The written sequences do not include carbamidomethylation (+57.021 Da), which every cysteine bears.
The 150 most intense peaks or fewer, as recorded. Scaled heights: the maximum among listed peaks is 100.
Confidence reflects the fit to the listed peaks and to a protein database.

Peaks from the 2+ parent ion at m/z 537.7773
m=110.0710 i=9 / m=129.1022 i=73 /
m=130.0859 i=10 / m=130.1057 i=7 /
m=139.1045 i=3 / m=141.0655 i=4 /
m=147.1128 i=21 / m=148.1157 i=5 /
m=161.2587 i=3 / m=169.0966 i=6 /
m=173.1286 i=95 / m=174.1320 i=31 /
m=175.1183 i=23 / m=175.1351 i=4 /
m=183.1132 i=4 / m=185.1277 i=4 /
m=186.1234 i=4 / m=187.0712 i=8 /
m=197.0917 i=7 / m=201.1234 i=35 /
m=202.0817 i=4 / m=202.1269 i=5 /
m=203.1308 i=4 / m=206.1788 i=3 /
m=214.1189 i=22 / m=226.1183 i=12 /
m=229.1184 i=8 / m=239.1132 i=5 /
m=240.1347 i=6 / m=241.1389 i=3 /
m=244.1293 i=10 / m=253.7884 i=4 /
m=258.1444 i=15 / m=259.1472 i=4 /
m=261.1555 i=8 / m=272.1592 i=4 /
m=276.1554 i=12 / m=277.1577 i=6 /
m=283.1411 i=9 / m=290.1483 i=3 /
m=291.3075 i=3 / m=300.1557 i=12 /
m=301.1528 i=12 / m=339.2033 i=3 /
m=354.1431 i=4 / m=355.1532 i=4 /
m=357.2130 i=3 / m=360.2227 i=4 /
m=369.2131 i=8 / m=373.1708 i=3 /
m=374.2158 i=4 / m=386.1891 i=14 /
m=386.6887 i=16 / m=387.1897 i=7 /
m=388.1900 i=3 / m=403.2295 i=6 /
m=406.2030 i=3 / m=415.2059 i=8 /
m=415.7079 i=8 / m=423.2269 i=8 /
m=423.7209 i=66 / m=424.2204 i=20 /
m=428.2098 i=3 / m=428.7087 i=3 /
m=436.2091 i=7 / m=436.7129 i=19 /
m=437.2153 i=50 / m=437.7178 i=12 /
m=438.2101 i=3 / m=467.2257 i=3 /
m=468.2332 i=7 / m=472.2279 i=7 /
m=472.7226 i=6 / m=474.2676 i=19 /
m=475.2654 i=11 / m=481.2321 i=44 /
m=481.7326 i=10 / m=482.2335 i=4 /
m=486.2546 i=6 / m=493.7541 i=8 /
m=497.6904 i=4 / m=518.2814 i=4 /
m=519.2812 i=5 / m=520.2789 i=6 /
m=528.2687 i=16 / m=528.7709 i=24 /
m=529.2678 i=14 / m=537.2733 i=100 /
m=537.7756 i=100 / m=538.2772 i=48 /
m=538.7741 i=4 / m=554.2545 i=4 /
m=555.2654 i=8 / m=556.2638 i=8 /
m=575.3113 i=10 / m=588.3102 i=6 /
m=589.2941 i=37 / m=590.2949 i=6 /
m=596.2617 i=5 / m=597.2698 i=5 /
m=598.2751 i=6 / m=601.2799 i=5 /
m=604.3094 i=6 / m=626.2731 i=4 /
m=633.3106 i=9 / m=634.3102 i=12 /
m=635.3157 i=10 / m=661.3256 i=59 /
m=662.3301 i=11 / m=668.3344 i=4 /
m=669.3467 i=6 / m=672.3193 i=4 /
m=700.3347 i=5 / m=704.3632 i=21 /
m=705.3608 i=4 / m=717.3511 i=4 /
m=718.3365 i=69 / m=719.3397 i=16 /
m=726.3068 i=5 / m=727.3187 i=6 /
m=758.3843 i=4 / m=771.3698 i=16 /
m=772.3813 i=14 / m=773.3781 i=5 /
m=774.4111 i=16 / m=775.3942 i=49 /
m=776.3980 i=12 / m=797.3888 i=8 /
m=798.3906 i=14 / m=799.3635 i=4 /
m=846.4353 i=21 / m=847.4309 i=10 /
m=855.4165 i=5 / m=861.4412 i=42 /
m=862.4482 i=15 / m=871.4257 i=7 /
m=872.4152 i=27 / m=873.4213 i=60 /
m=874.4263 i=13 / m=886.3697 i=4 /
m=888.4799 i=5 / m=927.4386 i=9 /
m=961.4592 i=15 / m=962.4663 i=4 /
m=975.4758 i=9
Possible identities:
1. LDKEN(deam)AIDR | 50%
2. LDKEN(deam)ALDR | 50%
Precursor neutral mass: 1073.540 Da
Peaks accounted for (first sequence): 175.1183 = y1+, 201.1234 = a2+, 202.1269 = a2+ iso1, 229.1184 = b2+, 290.1483 = y2+, 300.1557 = internal-N(deam)AI, 339.2033 = b3-H2O+, 357.2130 = b3+, 373.1708 = internal-DKE, 403.2295 = y3+, 415.2059 = y7-NH3++, 415.7079 = y7-NH3++ iso1, 423.7209 = y7++, 424.2204 = y7++ iso1, 472.2279 = y8-H2O++, 472.7226 = y8-NH3++, 474.2676 = y4+, 481.2321 = y8++, 481.7326 = y8++ iso1, 482.2335 = y8++ iso2, 486.2546 = b4+, 528.7709 = precursor-H2O++, 529.2678 = precursor-H2O++ iso1, 537.7756 = precursor++, 538.2772 = precursor++ iso1, 538.7741 = precursor++ iso2, 589.2941 = y5+, 590.2949 = y5+ iso1, 601.2799 = b5+, 672.3193 = b6+, 718.3365 = y6+, 719.3397 = y6+ iso1, 846.4353 = y7+, 847.4309 = y7+ iso1, 961.4592 = y8+, 962.4663 = y8+ iso1

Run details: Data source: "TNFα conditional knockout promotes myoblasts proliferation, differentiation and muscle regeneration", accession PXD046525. The sample under study is from Mus musculus. Recorded for this sample: material: primary myoblasts; genotype: floxed control (Tnf flox); time: 2 days differentiation; extract: nuclear protein fraction. Protein cleavage by trypsin. Tandem mass spectra were obtained on Orbitrap Exploris 480 by means of HCD fragmentation.